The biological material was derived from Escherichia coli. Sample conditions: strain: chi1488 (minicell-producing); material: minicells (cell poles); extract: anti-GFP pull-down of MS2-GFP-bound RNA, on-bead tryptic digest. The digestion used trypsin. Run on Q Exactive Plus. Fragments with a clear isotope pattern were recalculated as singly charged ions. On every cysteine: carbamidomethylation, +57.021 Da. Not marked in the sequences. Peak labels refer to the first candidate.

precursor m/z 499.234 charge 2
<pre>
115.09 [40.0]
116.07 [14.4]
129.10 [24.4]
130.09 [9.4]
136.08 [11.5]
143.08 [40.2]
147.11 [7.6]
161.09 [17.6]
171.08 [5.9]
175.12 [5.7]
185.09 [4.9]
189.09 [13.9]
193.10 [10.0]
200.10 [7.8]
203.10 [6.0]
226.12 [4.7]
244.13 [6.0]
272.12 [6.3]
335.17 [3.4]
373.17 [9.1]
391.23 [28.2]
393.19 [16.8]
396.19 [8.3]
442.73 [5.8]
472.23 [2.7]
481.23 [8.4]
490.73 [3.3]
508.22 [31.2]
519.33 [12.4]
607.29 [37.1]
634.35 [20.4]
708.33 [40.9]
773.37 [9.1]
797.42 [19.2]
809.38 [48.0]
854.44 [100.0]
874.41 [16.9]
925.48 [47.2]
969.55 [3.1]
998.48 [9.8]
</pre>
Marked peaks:
- a2, 161.09
- b2-H2O, 171.08
- y1, 175.12
- b2, 189.09
- b3-H2O, 272.12
- b4-H2O, 373.17
- y3, 393.19
- y7-H2O 2+, 396.19
- y4, 508.22
- y5, 607.29
- y6, 708.33
- y7, 809.38
Top candidate: STTTVDMSR
Posterior probability: 99%
PTMs: none | Chemical formula: C38H68N12O17S | Calculated monoisotopic mass: 996.4546 Da | Explained intensity: 34% | Bonds covered: 6 of 8 | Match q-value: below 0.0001 | From protein: Ribosomal RNA large subunit methyltransferase K/L (rlmL, Q8XDB2) | Position in protein: 563-571 | Measured neutral mass: 996.453 Da